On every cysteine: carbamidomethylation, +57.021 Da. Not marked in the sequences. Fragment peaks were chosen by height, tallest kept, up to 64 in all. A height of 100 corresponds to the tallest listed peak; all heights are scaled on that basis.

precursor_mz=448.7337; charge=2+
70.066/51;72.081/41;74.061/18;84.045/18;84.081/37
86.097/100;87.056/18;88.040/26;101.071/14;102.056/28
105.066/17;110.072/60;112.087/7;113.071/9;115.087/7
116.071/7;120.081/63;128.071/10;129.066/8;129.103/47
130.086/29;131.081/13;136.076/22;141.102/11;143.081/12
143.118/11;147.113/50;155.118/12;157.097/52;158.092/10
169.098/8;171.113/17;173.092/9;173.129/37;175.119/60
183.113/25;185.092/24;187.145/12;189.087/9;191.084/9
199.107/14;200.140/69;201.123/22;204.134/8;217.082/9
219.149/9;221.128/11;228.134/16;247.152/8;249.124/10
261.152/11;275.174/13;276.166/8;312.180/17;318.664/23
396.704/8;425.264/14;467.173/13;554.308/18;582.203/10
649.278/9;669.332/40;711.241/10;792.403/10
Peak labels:
y1 +R 175.119
y2 +H 312.180
y3 +I 425.264
y4 +E 554.308
y5 +D 669.332
b2 +NL 228.134
y1-17 158.092
a1 87.056
a2 200.140
E-18 immonium 84.045
L/I immonium 86.097
D immonium 88.040
E immonium 102.056
H immonium 110.072
R-17 immonium 112.087
Peptide matches:
1. NLDEIHR (98%)
Modifications: none | Chemical formula: C37H61N13O13 | Monoisotopic mass: 895.4512 Da | Error: +1.9 ppm | Bonds covered: 5 of 6 | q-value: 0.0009 | Observed mass: 895.453 Da

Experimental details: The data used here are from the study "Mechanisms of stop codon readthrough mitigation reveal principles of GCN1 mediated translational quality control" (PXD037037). The study's record names Caenorhabditis elegans and Homo sapiens. Protein digestion was performed with trypsin. Mass spectrometer Q Exactive HF, fragmentation HCD.